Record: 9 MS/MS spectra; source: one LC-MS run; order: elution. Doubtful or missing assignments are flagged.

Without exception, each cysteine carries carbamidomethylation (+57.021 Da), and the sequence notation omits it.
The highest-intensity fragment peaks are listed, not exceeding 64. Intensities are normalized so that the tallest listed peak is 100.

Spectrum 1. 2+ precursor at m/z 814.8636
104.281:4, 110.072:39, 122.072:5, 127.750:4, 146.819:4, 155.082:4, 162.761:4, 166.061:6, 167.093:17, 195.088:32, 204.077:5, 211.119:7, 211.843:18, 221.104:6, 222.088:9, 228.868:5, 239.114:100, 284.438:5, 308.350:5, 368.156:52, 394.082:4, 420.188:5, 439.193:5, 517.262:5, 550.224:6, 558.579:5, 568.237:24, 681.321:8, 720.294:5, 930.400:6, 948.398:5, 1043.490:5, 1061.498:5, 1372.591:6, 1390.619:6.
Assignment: THEAEIVEGENHTY (secure)
Peaks accounted for:
110.072	immonium H
211.119	a2
221.104	b2-H2O
239.114	b2
368.156	b3
420.188	y3
439.193	b4
550.224	b5-H2O
568.237	b5
681.321	b6
720.294	y6
930.400	y8-H2O
948.398	y8
1061.498	y9
1372.591	y12-H2O
1390.619	y12

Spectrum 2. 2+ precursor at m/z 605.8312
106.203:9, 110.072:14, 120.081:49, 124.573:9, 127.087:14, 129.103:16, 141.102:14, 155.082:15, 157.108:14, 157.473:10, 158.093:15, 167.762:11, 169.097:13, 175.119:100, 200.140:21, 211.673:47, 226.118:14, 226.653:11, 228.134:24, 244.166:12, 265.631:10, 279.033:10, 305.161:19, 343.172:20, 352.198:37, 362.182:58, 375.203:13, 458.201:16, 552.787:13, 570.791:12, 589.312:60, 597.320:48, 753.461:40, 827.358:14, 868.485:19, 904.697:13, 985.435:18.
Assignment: RADDILASPPR (uncertain)
Peaks accounted for:
157.108	y1-H2O
158.093	y1-NH3
175.119	y1
343.172	b3
352.198	y3-NH3
458.201	b4
597.320	prec-NH3^2+
753.461	y7
868.485	y8

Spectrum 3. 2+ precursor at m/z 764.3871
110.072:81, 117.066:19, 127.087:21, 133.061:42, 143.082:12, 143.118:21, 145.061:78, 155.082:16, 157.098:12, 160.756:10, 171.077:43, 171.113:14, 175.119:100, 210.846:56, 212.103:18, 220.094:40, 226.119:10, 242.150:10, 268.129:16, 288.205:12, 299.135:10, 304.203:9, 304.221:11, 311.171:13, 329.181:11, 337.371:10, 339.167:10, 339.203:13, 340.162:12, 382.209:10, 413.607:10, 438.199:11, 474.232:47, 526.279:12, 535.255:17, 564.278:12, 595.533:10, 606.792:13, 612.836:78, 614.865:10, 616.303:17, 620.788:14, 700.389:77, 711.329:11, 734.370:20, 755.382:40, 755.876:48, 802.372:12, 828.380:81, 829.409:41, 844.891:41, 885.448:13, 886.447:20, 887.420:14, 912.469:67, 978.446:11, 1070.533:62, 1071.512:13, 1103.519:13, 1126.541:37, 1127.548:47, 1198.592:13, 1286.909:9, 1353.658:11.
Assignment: SSEGVRPDGFAHIR (probable)
Peaks accounted for:
110.072	immonium H
175.119	y1
288.205	y2
526.279	y9-NH3^2+
612.836	y11^2+
616.303	b6
620.788	b12^2+
700.389	y6
755.382	prec-H2O^2+
755.876	prec-NH3^2+
828.380	b8
912.469	y8
1103.519	b11
1353.658	b13

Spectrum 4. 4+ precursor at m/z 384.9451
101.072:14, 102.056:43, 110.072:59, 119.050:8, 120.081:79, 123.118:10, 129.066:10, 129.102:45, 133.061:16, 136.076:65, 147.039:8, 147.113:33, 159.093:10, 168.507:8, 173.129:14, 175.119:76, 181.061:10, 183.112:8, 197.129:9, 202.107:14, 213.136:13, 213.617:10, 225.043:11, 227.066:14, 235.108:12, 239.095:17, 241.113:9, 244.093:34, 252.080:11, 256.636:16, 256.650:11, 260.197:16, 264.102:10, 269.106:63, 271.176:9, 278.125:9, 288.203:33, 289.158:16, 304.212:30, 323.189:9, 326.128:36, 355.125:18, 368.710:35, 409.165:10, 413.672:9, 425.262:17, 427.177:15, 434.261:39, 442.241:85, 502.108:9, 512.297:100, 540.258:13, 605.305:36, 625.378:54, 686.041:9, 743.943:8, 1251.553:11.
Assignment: MHGTLEDQLSHLR (secure)
Peaks accounted for:
101.072	immonium Q
102.056	immonium E
110.072	immonium H
175.119	y1
213.136	y3^2+
241.113	a2
256.650	y4^2+
269.106	b2
271.176	y2-NH3
288.203	y2
326.128	b3
368.710	y6-NH3^2+
409.165	b4-H2O
425.262	y3
427.177	b4
512.297	y4
540.258	b5
625.378	y5

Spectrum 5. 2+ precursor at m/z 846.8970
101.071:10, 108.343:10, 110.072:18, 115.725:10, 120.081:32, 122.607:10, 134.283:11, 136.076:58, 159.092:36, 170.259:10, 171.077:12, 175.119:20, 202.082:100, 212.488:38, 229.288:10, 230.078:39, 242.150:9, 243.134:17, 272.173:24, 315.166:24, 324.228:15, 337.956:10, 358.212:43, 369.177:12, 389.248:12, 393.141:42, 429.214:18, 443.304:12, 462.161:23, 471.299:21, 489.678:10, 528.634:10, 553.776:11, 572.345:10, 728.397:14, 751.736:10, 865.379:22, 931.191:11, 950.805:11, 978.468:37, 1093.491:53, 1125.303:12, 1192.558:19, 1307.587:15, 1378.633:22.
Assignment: SNLADVDLSCNDLTR (secure)
Peaks accounted for:
175.119	y1
202.082	b2
315.166	b3
369.177	b4-NH3
389.248	y3
865.379	y7
978.468	y8
1093.491	y9
1192.558	y10
1307.587	y11
1378.633	y12

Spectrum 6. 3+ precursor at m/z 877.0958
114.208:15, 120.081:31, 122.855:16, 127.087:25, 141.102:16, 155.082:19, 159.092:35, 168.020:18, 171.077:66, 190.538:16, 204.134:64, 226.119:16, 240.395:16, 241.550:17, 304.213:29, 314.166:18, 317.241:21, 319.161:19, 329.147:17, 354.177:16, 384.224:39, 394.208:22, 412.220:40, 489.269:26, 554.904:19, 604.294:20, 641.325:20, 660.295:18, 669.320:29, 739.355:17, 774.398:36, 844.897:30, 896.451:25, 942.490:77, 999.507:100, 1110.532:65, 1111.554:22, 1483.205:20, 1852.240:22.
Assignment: GPSGLP[Oxidation]GSP[Oxidation]GP[Oxidation]P[Oxidation]GPP[Oxidation]GIQGPAGLDGLDGK (outside chance); else GPSGLP[Oxidation]GSP[Oxidation]GPP[Oxidation]GP[Oxidation]P[Oxidation]GIQGPAGLDGLDGK (outside chance)
The peaks do not settle the modification site.
Peaks accounted for for the first candidate:
127.087	a2
155.082	b2
171.077	P[Oxidation]G internal
204.134	y2
226.119	GPA internal
319.161	y3
354.177	QGPA internal
384.224	a5
394.208	b5-H2O
412.220	b5
489.269	y5
604.294	y6
641.325	a8
669.320	b8
774.398	y8
942.490	y10
999.507	y11

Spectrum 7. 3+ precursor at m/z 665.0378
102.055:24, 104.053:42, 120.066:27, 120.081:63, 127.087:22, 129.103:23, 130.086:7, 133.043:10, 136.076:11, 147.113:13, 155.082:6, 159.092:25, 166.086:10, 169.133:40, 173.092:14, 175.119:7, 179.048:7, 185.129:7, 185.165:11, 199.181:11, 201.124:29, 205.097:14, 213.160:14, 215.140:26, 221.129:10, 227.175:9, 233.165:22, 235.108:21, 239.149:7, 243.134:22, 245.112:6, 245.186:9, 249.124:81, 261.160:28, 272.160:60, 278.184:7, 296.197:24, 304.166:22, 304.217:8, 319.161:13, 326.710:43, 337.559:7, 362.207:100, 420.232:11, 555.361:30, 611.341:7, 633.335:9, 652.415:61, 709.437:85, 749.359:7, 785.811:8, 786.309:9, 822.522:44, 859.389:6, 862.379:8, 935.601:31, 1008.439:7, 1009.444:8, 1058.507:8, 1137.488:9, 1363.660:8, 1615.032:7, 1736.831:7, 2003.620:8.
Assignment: VTIVECCPVLLGPPLLGR (probable)
Peaks accounted for:
102.055	immonium E
133.043	immonium C(cam)
175.119	y1
201.124	b2
278.184	y5^2+
296.197	b3-H2O
326.710	y6^2+
555.361	y5
652.415	y6
709.437	y7
822.522	y8
862.379	b7
935.601	y9
1058.507	b9

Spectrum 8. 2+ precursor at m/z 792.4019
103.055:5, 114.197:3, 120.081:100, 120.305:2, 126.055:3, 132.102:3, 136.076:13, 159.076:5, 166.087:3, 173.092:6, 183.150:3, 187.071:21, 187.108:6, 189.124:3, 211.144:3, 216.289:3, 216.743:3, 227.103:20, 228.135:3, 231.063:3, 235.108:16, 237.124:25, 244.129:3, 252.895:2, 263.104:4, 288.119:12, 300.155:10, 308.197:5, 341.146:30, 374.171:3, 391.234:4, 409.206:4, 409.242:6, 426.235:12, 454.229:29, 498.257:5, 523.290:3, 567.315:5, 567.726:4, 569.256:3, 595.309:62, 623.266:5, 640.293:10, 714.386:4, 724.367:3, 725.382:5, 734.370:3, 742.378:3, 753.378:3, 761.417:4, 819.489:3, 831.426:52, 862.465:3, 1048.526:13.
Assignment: DAIPENLPPLTADFA (probable)
Peaks accounted for:
120.081	immonium F
159.076	a2
173.092	TA internal
183.150	IP-CO internal
187.071	b2
211.144	IP internal
227.103	PE internal
228.135	NL internal
235.108	DF-CO internal
237.124	y2
263.104	DF internal
288.119	TAD internal
300.155	b3
308.197	LPP internal
341.146	PEN internal
409.242	PPLT internal
454.229	IPEN internal
498.257	PLTAD internal
595.309	PPLTAD internal
623.266	b6-NH3
640.293	b6
725.382	a7
734.370	y7
753.378	b7
831.426	y8

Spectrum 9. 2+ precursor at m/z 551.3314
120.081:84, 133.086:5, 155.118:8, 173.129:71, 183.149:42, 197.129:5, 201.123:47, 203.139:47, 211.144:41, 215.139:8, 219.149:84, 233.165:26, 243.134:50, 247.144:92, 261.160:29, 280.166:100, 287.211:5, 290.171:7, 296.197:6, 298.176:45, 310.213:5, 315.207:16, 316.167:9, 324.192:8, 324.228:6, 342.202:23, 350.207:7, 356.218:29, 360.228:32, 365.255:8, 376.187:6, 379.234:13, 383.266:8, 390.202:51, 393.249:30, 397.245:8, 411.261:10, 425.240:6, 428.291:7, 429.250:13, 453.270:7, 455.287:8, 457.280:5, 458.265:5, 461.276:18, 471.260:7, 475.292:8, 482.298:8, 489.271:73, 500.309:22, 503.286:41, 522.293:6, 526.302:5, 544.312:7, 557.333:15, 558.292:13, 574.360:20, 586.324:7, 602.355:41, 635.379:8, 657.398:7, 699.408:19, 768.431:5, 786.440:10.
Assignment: VFIELPLSIA (secure)
Peaks accounted for:
120.081	immonium F
203.139	y2
219.149	a2
247.144	b2
280.166	PLS-H2O internal
290.171	y3
298.176	PLS internal
324.228	LPL internal
356.218	IEL internal
360.228	b3
390.202	FIE internal
411.261	LPLS internal
453.270	IELP internal
461.276	a4
471.260	b4-H2O
482.298	y5-H2O
489.271	b4
500.309	y5
503.286	FIEL internal
574.360	a5
602.355	b5
699.408	b6

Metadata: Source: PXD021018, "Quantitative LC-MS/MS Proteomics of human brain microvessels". Sample organism: Homo sapiens. The sample: material: brain microvessels; extract: tryptic peptides (FASP). Enzyme: trypsin. The fragmentation method was HCD, and the measurements were made on Q Exactive HF.